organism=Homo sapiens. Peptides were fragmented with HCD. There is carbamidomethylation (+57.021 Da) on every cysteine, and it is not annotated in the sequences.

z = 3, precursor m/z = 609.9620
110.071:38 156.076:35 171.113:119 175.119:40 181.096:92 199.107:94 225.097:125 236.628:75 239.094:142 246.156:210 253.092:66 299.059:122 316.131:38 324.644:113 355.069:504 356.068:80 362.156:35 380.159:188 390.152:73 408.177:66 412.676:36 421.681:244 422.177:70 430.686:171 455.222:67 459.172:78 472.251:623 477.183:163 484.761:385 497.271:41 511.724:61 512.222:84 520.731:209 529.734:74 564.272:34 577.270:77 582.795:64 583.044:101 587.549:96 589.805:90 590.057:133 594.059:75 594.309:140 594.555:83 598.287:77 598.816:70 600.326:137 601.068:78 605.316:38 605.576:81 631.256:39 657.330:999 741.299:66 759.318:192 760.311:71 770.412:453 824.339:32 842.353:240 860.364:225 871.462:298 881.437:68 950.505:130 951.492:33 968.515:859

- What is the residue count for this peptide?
  Number of residues: 17.

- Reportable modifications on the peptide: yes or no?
  Yes, the peptide carries deamidation on N1.

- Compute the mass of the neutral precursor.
  Result 1826.864 Da; calc: (m/z − 1.00728) × 3.

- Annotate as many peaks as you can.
  imm(H) (110.071), internal LG (171.113), y1 (175.119), internal TP-H2O (181.096), internal TP (199.107), a2 (225.097), y4 2+ (236.628), b4 2+ (239.094), y2 (246.156), b2 (253.092), b6 2+ (316.131), a3 (362.156), b7 2+ (380.159), b3 (390.152), b8-H2O 2+ (421.681), b8 2+ (430.686), y4-NH3 (455.222), b4-H2O (459.172), y4 (472.251), b4 (477.183), y9 2+ (484.761), internal PTLGQ (497.271), b10-H2O 2+ (520.731), b10 2+ (529.734), b11-H2O 2+ (577.270), b6 (631.256), y6 (657.330), b7-H2O (741.299), b7 (759.318), y7 (770.412), b8-H2O (842.353), b8 (860.364), y8 (871.462), y9-H2O (950.505), y9-NH3 (951.492), y9 (968.515)

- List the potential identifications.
  N[Deamidated]HHSPGQTPTLGQPEAR, secure, 99%

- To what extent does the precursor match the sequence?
  Computed m/z 609.9626, giving -1.0 ppm error.